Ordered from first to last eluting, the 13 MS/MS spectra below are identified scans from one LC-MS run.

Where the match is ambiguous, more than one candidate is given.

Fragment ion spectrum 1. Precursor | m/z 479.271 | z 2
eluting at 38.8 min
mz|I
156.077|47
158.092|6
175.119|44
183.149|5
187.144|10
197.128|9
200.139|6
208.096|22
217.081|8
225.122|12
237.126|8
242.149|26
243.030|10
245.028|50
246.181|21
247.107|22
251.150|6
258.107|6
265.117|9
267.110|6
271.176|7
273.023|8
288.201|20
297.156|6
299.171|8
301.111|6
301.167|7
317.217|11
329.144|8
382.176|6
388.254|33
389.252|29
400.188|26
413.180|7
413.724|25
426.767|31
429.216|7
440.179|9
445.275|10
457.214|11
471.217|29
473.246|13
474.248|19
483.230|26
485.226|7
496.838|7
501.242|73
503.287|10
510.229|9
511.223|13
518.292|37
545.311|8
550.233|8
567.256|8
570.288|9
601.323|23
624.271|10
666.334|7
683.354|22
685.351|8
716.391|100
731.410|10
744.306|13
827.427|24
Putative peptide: LQGGVDAAVK
Estimated confidence: 99%
Runners-up: none found
PTMs: none
Cleavages seen: 5 of 9
Assignments:
225.12  b2-NH3
242.15  b2
246.18  y2
258.11  int DAA
271.18  a3
299.17  b3
317.22  y3
329.14  int GGVD
388.25  y4
413.72  y9-H2O^2+
570.29  b6
716.39  y8
827.43  y9-NH3
Likely interfering peptide: RENTPPIGGPAGEH (3+, m/z 477.90): y1 156.08, y4 413.18, b4 501.24, y5 510.23, y7 624.27

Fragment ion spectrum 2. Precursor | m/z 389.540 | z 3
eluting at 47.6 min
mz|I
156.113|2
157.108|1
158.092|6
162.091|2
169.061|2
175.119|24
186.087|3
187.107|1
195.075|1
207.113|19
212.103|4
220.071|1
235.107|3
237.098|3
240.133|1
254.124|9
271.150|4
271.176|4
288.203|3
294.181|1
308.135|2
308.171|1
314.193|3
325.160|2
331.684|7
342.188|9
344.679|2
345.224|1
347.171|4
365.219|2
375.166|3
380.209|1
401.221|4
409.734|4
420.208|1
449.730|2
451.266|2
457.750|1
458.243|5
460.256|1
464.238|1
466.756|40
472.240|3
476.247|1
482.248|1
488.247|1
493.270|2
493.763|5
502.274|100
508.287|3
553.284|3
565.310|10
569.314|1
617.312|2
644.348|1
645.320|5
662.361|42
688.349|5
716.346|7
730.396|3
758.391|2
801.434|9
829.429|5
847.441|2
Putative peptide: YANRPGGYLR
Estimated confidence: 99%
Runners-up: none found
PTMs: none
Cleavages seen: 9 of 9
Assignments:
157.11  y1-H2O
158.09  y1-NH3
175.12  y1
186.09  int AN
207.11  a2
212.10  int PGG
235.11  b2
271.15  int NR
271.18  y2-NH3
288.20  y2
331.68  y6^2+
342.19  int ANR
375.17  int PGGY
401.22  y7-NH3^2+
409.73  y7^2+
451.27  y3
458.24  y8-NH3^2+
466.76  y8^2+
488.25  int PGGYL
493.76  y9-NH3^2+
502.27  y9^2+
508.29  y4
565.31  y5
662.36  y6
688.35  a7
716.35  b7
801.43  y7-NH3

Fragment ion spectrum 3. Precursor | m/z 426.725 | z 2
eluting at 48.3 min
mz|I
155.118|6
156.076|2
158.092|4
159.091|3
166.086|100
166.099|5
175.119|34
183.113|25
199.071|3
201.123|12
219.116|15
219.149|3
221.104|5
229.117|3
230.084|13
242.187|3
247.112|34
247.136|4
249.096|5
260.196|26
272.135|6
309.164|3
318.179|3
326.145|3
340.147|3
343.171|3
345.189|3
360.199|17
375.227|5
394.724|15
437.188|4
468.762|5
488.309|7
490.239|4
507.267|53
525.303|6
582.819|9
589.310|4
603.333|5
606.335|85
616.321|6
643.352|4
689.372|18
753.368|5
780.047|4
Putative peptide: VM[Oxidation]VFANR
Estimated confidence: 99%
Runners-up: none found
PTMs: oxidation on M2
Cleavages seen: 5 of 6
Assignments:
158.09  y1-NH3
175.12  y1
183.11  b2-CH4SO
219.12  a2
247.11  b2
272.14  y2-NH3
318.18  int VFA
343.17  y3-NH3
360.20  y3
394.72  precursor-CH4SO^2+
490.24  y4-NH3
507.27  y4
589.31  y5-NH3
606.34  y5
689.37  y6-CH4SO
753.37  y6

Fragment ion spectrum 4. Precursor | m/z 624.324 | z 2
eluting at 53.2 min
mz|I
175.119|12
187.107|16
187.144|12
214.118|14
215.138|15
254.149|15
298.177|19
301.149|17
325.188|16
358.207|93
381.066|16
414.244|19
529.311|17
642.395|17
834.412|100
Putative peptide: AAASLAQNYPGGK
Estimated confidence: 90%
Runners-up: none found
PTMs: none
Cleavages seen: 4 of 12
Assignments:
187.11  y2-NH3
214.12  b3
301.15  b4
358.21  y4
834.41  y8

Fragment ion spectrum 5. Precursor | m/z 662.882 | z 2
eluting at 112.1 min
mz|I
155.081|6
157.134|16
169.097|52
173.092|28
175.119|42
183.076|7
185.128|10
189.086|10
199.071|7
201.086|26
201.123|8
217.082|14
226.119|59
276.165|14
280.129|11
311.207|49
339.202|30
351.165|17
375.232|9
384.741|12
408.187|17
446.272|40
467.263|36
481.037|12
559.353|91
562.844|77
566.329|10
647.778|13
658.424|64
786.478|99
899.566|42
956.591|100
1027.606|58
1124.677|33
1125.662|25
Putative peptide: EAPAGLQVIAVTR
Estimated confidence: 99%
Runners-up: none found
PTMs: none
Cleavages seen: 11 of 12
Assignments:
157.13  int IA-CO
169.10  int AP
173.09  a2
175.12  y1
183.08  b2-H2O
185.13  int IA
201.09  b2
201.12  int VT
226.12  int PAG
276.17  y2
280.13  b3-H2O
339.20  int PAGL
351.17  b4-H2O
375.23  y3
384.74  y7-H2O^2+
408.19  b5-H2O
446.27  y4
467.26  int PAGLQ
559.35  y5
562.84  y11^2+
566.33  int PAGLQV
658.42  y6
786.48  y7
899.57  y8
956.59  y9
1027.61  y10
1124.68  y11

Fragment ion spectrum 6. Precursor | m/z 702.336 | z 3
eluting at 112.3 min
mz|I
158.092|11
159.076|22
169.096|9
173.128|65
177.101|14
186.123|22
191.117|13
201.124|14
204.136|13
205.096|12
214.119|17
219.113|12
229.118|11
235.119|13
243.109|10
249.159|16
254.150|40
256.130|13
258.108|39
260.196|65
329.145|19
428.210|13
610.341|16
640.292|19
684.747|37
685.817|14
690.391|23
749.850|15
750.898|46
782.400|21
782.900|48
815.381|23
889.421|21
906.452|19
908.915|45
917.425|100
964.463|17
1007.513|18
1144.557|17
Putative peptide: ASIGFNQQDHTTDAMEVIK
Estimated confidence: 90%
Runners-up: none found
PTMs: none
Cleavages seen: 8 of 18
Assignments:
159.08  b2
173.13  int SI-CO
177.10  int GF-CO
201.12  int SI
205.10  int GF
229.12  int EV
243.11  int NQ
254.15  b3-H2O
260.20  y2
685.82  y12-NH3^2+
690.39  y6
749.85  y13-NH3^2+
815.38  y14^2+
889.42  y8-NH3
906.45  y8
908.92  y16-NH3^2+
917.43  y16^2+
1007.51  y9
1144.56  y10

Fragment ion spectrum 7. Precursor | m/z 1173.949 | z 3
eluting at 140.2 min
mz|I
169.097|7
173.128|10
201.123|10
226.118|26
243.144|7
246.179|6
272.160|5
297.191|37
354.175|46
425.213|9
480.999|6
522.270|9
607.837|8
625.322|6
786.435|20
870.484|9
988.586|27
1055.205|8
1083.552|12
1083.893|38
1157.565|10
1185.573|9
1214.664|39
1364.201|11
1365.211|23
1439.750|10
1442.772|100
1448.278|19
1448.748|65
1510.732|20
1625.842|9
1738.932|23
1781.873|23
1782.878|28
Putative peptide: TVAPQQPAPQHTEAPVEPAKPMPEPSLFQGLVK
Estimated confidence: 90%
Runners-up: none found
PTMs: none
Cleavages seen: 9 of 32
Assignments:
169.10  int AP
173.13  a2
201.12  b2
226.12  int PQ
246.18  y2
272.16  b3
297.19  int PAK
354.18  int PQQ
425.21  int APQQ
607.84  y11^2+
625.32  b6
988.59  y9
1083.55  y30^3+
1083.89  y30^3+ 13C
1214.66  y11
1364.20  y25^2+
1439.75  y27-NH3^2+
1442.77  y13
1448.28  y27^2+
1738.93  y16
1781.87  b17
1782.88  b17 13C

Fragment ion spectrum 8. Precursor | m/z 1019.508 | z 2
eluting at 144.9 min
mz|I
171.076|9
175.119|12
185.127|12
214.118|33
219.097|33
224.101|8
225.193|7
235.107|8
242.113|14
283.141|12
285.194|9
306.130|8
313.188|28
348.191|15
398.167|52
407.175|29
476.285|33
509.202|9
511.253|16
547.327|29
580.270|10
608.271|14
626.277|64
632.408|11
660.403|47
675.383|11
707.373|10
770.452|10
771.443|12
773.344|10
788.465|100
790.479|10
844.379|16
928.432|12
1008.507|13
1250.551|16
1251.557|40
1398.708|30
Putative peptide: KAYIALQPGQDLDFATSAE
Estimated confidence: 90%
Runners-up: none found
PTMs: none
Cleavages seen: 8 of 18
Assignments:
185.13  int IA
219.10  y2
235.11  int AY
283.14  int QPG
306.13  y3
313.19  int ALQ
348.19  int AYI
398.17  int PGQD
407.18  y4
476.29  b4
511.25  int PGQDL
547.33  b5
626.28  int PGQDLD
632.41  a6
660.40  b6
707.37  b13^2+
770.45  b7-H2O
771.44  b7-NH3
788.47  b7
1250.55  y12

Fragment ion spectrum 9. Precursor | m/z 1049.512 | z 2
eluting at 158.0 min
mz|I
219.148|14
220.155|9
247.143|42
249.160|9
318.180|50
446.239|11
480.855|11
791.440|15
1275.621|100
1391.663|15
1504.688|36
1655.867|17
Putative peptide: VFAYLNDPANSDVFVEAAR
Estimated confidence: 90%
Runners-up: none found
PTMs: none
Cleavages seen: 6 of 18
Assignments:
219.15  a2
247.14  b2
318.18  b3
446.24  y4
791.44  y7
1275.62  y12
1504.69  y14

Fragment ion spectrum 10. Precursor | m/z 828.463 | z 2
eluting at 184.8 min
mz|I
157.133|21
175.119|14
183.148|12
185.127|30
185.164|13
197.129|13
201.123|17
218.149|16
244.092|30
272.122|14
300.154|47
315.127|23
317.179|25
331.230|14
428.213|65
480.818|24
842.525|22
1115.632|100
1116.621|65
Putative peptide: IADQISDAVLDAIIAK
Estimated confidence: 90%
Runners-up: none found
PTMs: none
Cleavages seen: 7 of 15
Assignments:
157.13  a2
185.13  b2
201.12  y2-NH3
218.15  y2
244.09  int DQ
300.15  b3
315.13  int ADQ
331.23  y3
428.21  b4
842.53  y8
1115.63  y11

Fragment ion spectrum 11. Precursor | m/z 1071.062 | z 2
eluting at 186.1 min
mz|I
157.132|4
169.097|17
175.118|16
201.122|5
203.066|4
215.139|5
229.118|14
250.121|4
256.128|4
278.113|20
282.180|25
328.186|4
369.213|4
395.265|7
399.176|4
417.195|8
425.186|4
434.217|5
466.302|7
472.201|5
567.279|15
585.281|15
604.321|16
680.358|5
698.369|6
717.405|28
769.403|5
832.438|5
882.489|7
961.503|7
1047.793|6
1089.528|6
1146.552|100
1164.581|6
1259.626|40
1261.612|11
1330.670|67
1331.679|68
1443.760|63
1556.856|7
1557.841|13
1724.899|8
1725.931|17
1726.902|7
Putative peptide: LTDSPAILAIGEQDLGLQMR
Estimated confidence: 99%
Runners-up: none found
PTMs: none
Cleavages seen: 13 of 19
Assignments:
169.10  int PA
175.12  y1
201.12  int DL-CO
203.07  int DS
215.14  b2
229.12  int DL
256.13  int SPA
282.18  int PAI
369.21  int SPAI
395.27  int PAIL
417.20  b4
434.22  y3
466.30  int PAILA
567.28  b6-H2O
585.28  b6
604.32  y5
680.36  b7-H2O
698.37  b7
717.41  y6
832.44  y7
882.49  b9
1089.53  y9
1146.55  y10
1259.63  y11
1330.67  y12
1331.68  y12 13C
1443.76  y13
1556.86  y14

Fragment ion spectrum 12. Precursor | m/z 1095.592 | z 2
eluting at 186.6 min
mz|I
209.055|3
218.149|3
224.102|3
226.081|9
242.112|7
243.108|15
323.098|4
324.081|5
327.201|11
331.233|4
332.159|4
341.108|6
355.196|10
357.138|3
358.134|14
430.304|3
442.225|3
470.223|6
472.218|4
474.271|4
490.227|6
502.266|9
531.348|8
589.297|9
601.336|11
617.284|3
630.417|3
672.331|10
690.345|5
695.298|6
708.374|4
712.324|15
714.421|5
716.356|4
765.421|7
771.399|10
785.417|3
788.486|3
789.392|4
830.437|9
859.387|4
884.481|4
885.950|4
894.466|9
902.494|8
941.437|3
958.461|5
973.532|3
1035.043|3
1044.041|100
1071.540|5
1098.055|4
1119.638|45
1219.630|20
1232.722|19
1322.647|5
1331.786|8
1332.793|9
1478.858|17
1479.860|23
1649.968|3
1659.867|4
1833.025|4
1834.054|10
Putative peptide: NQDPSGIFVLPAYSAVTVIAK
Estimated confidence: 99%
Runners-up: none found
PTMs: none
Cleavages seen: 12 of 20
Assignments:
218.15  y2
224.10  int PSG-H2O
226.08  b2-NH3
242.11  int PSG
243.11  b2
331.23  y3
332.16  int PAY
341.11  b3-NH3
355.20  int PSGI
357.14  int DPSG
358.13  b3
430.30  y4
490.23  int PAYSA
502.27  int PSGIF
531.35  y5
589.30  int PAYSAV
601.34  int PSGIFV
630.42  y6
695.30  b7-NH3
712.32  b7
788.49  y8
859.39  b8
941.44  b9-NH3
958.46  b9
1071.54  b10
1119.64  y11
1232.72  y12
1331.79  y13
1332.79  y13 13C
1478.86  y14
1479.86  y14 13C

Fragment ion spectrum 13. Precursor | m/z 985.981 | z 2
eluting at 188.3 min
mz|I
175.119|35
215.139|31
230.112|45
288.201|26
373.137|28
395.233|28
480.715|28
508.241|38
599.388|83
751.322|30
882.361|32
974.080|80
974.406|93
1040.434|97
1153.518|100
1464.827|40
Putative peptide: LTTQFNLLSAMQDEMTK
Estimated confidence: 90%
Runners-up: none found
PTMs: none
Cleavages seen: 6 of 16
Assignments:
215.14  b2
230.11  int TQ
373.14  int QDE
508.24  y4
751.32  y6
882.36  y7
1040.43  y9
1153.52  y10

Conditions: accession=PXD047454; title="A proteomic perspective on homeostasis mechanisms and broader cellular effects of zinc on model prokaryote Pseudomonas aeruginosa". Sample organism: Pseudomonas aeruginosa PAO1. Sample details: material: cells; medium: M9 minimal medium; time: 16 h (mid-log phase). Protease: trypsin. Instrument of acquisition: Q Exactive.